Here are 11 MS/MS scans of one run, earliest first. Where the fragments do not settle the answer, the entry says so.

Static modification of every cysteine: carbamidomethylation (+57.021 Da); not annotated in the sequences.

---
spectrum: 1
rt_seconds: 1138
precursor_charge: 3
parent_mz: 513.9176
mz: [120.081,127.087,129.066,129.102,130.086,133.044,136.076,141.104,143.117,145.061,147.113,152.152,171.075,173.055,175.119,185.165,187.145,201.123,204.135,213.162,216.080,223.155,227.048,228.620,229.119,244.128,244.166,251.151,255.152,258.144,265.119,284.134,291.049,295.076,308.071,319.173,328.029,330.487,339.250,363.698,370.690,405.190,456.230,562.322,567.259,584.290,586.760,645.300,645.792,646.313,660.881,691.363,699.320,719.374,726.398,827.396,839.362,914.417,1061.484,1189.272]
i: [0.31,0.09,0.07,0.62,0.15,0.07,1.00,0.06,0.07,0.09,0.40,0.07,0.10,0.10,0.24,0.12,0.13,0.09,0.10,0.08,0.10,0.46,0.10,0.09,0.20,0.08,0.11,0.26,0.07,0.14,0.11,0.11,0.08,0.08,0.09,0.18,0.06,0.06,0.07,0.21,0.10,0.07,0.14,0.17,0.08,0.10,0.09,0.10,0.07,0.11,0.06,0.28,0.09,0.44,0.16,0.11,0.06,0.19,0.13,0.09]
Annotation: y1 +R (175.119); y3 +GS (319.173); y4 +H (456.230); y4++ (228.620); y5 +Q (584.290); y6 +D (699.320); y8 +SQ (914.417); y9 +F (1061.484); y11++ +VE (645.300); b2 +HI (251.151); y5-NH3 (567.259); y5-NH3++ (284.134); y7-H2O++ (405.190); y10-H2O++ (586.760); a2 (223.155); Imm-F (120.081)
Candidate sequences:
1. HIVEFSQDQHGSR | 99%
Mods: none; Monoisotopic mass: 1538.7226 Da; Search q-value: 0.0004

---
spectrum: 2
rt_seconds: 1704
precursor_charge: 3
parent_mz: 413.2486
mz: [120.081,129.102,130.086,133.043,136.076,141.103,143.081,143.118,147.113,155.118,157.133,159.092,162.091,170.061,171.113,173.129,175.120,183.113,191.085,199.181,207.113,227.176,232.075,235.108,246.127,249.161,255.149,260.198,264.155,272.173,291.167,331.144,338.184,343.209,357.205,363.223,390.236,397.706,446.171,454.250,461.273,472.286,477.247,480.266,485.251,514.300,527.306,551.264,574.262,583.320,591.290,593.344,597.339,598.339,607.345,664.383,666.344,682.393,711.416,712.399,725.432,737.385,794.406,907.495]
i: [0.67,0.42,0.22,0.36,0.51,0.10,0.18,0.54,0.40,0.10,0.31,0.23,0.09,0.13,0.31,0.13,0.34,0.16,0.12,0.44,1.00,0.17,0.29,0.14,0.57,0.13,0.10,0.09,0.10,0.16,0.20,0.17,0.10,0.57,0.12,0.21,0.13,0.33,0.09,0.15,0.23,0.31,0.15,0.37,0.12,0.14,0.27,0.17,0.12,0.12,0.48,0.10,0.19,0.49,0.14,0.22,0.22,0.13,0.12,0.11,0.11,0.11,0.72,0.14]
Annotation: y1 +K (147.113); y4 +SGV (390.236); y5 +A (461.273); y11++ (527.306); b5 (480.266); b6 +L (593.344); b7 +A (664.383); y1-H2O (129.102); y1-NH3 (130.086); a2 (157.133)
Candidate sequences:
1. AITHGLAIASGVK | 90%
Mods: none; Monoisotopic mass: 1236.7190 Da; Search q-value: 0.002
Probably co-isolated: VACIGAWHPAR, 3+, precursor 413.21. Ions: b2 (171.113); y1 (175.120); b3 (331.144); y3 (343.209); y6 (737.385); y7 (794.406); y8 (907.495)

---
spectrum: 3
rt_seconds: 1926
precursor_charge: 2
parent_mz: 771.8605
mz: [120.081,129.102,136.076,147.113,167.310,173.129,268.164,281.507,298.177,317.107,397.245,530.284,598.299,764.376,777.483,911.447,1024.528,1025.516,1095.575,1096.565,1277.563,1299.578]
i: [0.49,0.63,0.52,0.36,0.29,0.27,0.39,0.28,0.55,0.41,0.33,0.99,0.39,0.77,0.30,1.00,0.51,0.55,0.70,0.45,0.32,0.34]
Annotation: y1 +K (147.113); y7 (764.376); y8 +F (911.447); y9 +L (1024.528); y10 +A (1095.575); b3 +DSN (317.107); y1-H2O (129.102); Imm-F (120.081)
Candidate sequences:
1. DSNMALFGSDTEKK | 90%
Mods: none; Monoisotopic mass: 1541.7032 Da; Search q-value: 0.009

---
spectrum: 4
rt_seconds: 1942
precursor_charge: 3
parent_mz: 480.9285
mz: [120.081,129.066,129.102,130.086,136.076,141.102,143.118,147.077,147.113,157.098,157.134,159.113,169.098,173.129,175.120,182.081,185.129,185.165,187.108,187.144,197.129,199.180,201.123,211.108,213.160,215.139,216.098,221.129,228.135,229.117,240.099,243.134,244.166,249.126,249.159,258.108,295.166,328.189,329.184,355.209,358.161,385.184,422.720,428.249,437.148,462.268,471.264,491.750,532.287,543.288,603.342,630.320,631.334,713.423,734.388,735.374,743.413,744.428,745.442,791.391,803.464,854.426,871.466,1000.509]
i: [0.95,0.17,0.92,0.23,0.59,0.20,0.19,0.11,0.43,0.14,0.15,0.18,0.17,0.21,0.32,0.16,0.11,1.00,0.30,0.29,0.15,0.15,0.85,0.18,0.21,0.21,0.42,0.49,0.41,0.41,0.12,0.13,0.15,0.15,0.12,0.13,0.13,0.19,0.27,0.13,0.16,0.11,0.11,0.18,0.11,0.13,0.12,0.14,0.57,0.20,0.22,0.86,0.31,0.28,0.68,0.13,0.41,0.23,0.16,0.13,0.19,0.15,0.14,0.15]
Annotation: y1 +K (147.113); y3 +HA (355.209); y5 +ST (543.288); y6 +S (630.320); y7 +I (743.413); y8 +Q (871.466); y9 +E (1000.509); b2 +LV (213.160); b3 +D (328.189); y1-H2O (129.102); y1-NH3 (130.086); y2-NH3 (201.123); y8-NH3 (854.426); y9-H2O++ (491.750); a2 (185.165); internal QIS (329.184); internal DIE (358.161)
Candidate sequences:
1. LVDIEQISSTHAK | 99%
Mods: none; Monoisotopic mass: 1439.7620 Da; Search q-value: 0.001

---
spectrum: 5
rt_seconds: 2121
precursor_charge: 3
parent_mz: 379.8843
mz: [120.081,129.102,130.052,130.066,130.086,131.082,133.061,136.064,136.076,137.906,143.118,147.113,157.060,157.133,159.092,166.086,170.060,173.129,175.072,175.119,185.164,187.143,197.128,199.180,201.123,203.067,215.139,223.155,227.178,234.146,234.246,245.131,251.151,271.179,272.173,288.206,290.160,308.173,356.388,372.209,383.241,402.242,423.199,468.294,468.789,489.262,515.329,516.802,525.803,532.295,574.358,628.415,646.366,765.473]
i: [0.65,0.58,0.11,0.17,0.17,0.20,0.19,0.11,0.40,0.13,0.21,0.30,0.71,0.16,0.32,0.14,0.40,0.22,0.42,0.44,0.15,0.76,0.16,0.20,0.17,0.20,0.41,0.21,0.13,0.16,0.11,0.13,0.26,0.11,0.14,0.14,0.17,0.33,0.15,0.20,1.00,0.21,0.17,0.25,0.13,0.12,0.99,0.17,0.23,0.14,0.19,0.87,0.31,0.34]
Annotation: y1 +R (175.119); y2 +L (288.206); y3 +N (402.242); y4 +I (515.329); y5 +I (628.415); y6 +H (765.473); y6++ (383.241); y8++ +GI (468.294); y9++ +D (525.803); b2 +SD (203.067); y2-NH3 (271.179); y9-H2O++ (516.802); a2 (175.072); internal GIH (308.173); internal DGIH (423.199)
Candidate sequences:
1. SDGIHIINLR | 99%
Mods: none; Monoisotopic mass: 1136.6302 Da; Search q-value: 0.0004

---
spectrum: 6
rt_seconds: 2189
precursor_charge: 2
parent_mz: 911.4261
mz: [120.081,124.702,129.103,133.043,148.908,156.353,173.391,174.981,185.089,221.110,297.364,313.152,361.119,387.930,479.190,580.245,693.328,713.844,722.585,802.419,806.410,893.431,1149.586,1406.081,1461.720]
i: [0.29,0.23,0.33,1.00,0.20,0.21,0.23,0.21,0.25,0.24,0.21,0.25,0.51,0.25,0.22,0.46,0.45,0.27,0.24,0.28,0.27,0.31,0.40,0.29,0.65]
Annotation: y4 (479.190); y5 +T (580.245); y6 +I (693.328); y7 +I (806.410); y10 +TEI (1149.586); y13 +PSQ (1461.720); b3 +AEC (361.119); y1-H2O (129.103); internal PSQ (313.152); Imm-C(cam) (133.043)
Candidate sequences:
1. AECPSQTEIIITGCDK | 90%
Mods: only the fixed ones; Monoisotopic mass: 1820.8285 Da; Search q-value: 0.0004

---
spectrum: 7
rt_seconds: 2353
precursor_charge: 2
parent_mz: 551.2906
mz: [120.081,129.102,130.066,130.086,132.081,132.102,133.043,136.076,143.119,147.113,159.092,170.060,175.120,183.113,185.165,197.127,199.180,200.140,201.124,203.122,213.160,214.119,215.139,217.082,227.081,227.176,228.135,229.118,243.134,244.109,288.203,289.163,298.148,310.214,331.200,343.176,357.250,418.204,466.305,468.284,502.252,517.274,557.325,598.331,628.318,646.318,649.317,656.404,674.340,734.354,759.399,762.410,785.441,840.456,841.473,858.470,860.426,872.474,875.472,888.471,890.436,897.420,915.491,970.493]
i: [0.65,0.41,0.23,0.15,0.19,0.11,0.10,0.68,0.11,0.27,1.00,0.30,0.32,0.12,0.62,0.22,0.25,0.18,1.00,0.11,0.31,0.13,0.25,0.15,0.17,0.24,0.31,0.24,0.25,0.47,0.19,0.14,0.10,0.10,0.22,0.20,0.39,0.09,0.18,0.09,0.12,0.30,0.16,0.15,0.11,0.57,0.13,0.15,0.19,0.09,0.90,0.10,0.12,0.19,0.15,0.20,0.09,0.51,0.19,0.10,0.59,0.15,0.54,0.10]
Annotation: y1 +R (175.120); y2 +N (289.163); y3 +E (418.204); y4 +V (517.274); y5 +E (646.318); y6 +I (759.399); y7 +V (858.470); y8 +G (915.491); b2 +WG (244.109); b3 +V (343.176); y7-H2O (840.456); Imm-W (159.092)
Candidate sequences:
1. WGVIEVENR | 99%
Mods: none; Monoisotopic mass: 1100.5615 Da; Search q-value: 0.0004

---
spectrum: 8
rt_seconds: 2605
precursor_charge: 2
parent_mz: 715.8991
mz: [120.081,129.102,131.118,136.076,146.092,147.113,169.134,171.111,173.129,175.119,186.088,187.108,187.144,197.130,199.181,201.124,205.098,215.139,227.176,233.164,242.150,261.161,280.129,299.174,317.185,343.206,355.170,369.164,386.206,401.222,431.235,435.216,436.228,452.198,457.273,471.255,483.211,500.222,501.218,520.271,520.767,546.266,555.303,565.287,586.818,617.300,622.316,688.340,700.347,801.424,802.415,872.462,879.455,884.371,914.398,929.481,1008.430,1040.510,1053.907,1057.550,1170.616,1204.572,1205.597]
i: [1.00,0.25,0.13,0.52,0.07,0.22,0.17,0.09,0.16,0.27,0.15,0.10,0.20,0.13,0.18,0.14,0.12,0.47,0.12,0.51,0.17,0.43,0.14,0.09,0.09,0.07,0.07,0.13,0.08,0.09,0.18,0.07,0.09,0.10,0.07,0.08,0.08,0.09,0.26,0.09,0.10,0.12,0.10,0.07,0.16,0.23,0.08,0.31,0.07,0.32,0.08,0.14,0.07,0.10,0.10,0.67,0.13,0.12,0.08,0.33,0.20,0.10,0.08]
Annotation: y1 +R (175.119); y3 +QQ (431.235); y4 +D (546.266); y5 +A (617.300); y6 +A (688.340); y7 +L (801.424); y8 +A (872.462); y9 +G (929.481); y10 +Q (1057.550); y11 +L (1170.616); b2 +LF (261.161); y10-NH3 (1040.510); y10-H2O++ (520.271); y10-NH3++ (520.767); a2 (233.164); internal QG (186.088); internal LQ (242.150); internal LQG (299.174); Imm-F (120.081)
Candidate sequences:
1. LFLQGALAADQQR | 99%
Mods: none; Monoisotopic mass: 1429.7678 Da; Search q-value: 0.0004

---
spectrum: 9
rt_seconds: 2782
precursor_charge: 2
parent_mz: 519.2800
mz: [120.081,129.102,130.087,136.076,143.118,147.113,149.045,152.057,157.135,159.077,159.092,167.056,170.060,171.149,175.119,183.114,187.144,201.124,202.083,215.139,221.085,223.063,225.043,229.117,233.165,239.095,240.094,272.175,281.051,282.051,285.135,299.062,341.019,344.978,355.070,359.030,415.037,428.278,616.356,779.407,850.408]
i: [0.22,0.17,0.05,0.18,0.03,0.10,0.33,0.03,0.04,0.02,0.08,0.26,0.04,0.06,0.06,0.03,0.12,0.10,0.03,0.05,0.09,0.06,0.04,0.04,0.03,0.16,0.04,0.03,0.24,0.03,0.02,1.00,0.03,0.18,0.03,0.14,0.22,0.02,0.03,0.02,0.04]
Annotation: no assignments
Candidate sequences: unidentified

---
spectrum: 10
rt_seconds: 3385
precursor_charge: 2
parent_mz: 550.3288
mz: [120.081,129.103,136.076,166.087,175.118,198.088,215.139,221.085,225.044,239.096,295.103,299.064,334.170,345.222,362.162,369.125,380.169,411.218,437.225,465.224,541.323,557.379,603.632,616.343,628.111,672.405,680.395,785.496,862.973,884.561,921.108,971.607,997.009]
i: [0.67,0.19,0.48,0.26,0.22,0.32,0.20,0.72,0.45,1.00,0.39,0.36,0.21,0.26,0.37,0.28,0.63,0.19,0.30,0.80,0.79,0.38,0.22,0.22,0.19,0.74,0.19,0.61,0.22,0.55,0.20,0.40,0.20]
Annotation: y1 +R (175.118); y3 +GL (345.222); y5 +VL (557.379); y6 +D (672.405); y7 +L (785.496); y8 +V (884.561); y9 +S (971.607); b2-H2O (198.088); b4-NH3 (411.218); p-H2O++ (541.323)
Candidate sequences:
1. QSVLDVLGLR | 99%
Mods: none; Monoisotopic mass: 1098.6397 Da; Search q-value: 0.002

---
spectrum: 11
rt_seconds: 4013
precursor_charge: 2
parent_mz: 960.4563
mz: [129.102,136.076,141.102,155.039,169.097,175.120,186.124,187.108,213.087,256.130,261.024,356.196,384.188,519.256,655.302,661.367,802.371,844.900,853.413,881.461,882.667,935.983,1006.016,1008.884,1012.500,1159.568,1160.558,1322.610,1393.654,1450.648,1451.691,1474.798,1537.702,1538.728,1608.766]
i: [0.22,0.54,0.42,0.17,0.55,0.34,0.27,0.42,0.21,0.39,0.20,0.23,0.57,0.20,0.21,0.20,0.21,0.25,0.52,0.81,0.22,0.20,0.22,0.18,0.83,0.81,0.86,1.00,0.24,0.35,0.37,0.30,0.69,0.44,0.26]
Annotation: y1 +R (175.120); y5 (661.367); y7 +GY (881.461); y8 +M (1012.500); y9 +F (1159.568); y11 +AY (1393.654); y13 +SG (1537.702); y14 +A (1608.766); y15++ +P (853.413); y15-NH3++ (844.900); a2 (187.108); internal PA-CO (141.102); internal PA (169.097); internal PAS (256.130); internal PASGA (384.188); Imm-Y (136.076)
Candidate sequences:
1. DVPASGAYFMGYEMLLR | 99%
Mods: none; Monoisotopic mass: 1918.8957 Da; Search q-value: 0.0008

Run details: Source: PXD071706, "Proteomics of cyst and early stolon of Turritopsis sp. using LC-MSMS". Proteomic comparison of mechanical injury-induced cysts and early stolons of the immortal jellyfish Turritopsis sp., focusing on extracellular signal sensing and translation initiation. Three biological replicates of each stage were analysed label-free. Sample details: organism: Turritopsis sp; material: early stolon; treatment: mechanical injury. The proteins underwent trypsin digestion. The instrument was LTQ Orbitrap, and the fragmentation method was HCD.